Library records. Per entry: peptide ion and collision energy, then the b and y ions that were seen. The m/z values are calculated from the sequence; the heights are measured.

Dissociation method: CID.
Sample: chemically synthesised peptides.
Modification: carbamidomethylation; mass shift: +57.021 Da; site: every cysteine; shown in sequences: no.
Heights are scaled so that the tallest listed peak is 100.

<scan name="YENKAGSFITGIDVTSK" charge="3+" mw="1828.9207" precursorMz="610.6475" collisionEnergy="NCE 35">
<mz_values>719.393 820.441 556.275 410.724 505.751 897.410 769.415 549.288 662.372 1010.494 584.785 449.209 663.310 293.113 698.841 535.251 434.261 933.525 467.266 748.375 833.936 335.193 750.342 540.800 234.145 842.415 798.899 407.156 648.346 712.393 331.690 1168.563 375.674 1080.594 360.200 1111.542 268.129 1295.684 217.634</mz_values>
<intensity_values>100.0 96.4 46.5 42.9 36.6 33.3 27.0 25.8 24.5 20.6 14.8 12.9 10.3 9.3 9.0 8.5 8.1 7.3 7.1 6.8 5.3 4.2 4.1 3.4 2.9 2.8 2.6 2.3 2.2 1.9 1.3 1.2 1.0 0.9 0.9 0.6 0.3 0.1 0.1</intensity_values>
<ion>"y7+" "y8+" "b10++" "y8++" "b9++" "b8+" "y15++" "y5+" "y6+" "b9+" "b11++" "b8++" "b6+" "b2+" "b13++" "b4+" "y4+" "y9+" "y9++" "b14++" "y16++" "y3+" "b7+" "y10++" "y2+" "b16++" "b15++" "b3+" "y13++" "y14++" "y6++" "b11+" "b7++" "y10+" "y7++" "b10+" "b4++" "y13+" "y4++"</ion>
</scan>

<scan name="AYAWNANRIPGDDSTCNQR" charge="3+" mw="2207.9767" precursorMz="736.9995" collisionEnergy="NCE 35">
<mz_values>575.233 1149.459 1060.532 987.945 859.387 952.427 474.228 530.770 802.366 766.847 947.448 631.775 709.826 953.910 880.358 722.834 678.299 665.320 579.296 765.331 577.251 1052.406 606.267 306.145 235.108 677.304 492.224 607.807 1017.940 816.874 995.385 417.220 896.889 791.347 1262.543 303.178 339.653 498.196 440.683 383.169 1214.607 289.129 1069.477 1329.633 1531.692 1444.660 1532.687 1157.585</mz_values>
<intensity_values>100.0 52.1 42.4 35.2 34.1 30.8 25.9 24.0 22.2 15.0 11.0 10.2 7.0 7.0 6.7 6.5 6.2 5.9 5.6 5.2 4.4 4.3 3.8 3.4 3.3 3.1 2.9 2.7 2.4 2.4 2.2 2.1 1.8 1.4 1.1 1.0 1.0 0.8 0.6 0.6 0.4 0.4 0.3 0.3 0.1 0.1 0.1 0.1</intensity_values>
<ion>"y10++" "y10+" "b9+" "y17++" "y15++" "y16++" "b8++" "b9++" "y14++" "y13++" "b8+" "y11++" "y12++" "b17++" "y7+" "b13++" "y5+" "b12++" "b10++" "y6+" "y4+" "y9+" "b5+" "b3+" "b2+" "b6+" "b4+" "b11++" "b18++" "b15++" "y8+" "y3+" "b16++" "b7+" "y11+" "y2+" "y5++" "y8++" "y7++" "y6++" "b11+" "y4++" "y18++" "b12+" "b14+" "b13+" "y13+" "b10+"</ion>
</scan>

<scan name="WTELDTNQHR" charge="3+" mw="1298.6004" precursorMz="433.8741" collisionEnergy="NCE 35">
<mz_values>506.744 328.167 557.268 442.223 385.681 312.178 288.134 175.119 645.288 554.279 417.177 277.643 440.236 530.261 770.354 655.327 220.622 156.593 860.378 883.438 988.437</mz_values>
<intensity_values>100.0 82.8 78.8 28.3 20.2 16.6 13.0 6.1 5.3 5.2 5.1 4.1 4.1 2.4 2.2 2.0 0.7 0.5 0.2 0.1 0.1</intensity_values>
<ion>"y8++" "y5++" "y9++" "y7++" "y6++" "y2+" "b2+" "y1+" "b5+" "y4+" "b3+" "y4++" "y3+" "b4+" "y6+" "y5+" "y3++" "y2++" "b7+" "y7+" "b8+"</ion>
</scan>

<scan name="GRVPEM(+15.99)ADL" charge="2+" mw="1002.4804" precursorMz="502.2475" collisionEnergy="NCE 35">
<mz_values>436.700 757.366 872.393 313.198 691.297 686.329 247.129 465.201 539.294 214.130 379.187 343.668 790.365 318.166 473.737 410.251 594.244 270.150 946.466</mz_values>
<intensity_values>100.0 18.2 18.1 12.7 11.0 9.7 9.6 5.6 5.2 4.4 4.4 3.9 3.8 3.5 2.2 1.1 0.8 0.1 0.1</intensity_values>
<ion>"b8++" "b7+" "b8+" "b3+" "y6+" "b6+" "y2+" "y4+" "b5+" "b2+" "b7++" "b6++" "y7+" "y3+" "y8++" "b4+" "y5+" "b5++" "y8+"</ion>
</scan>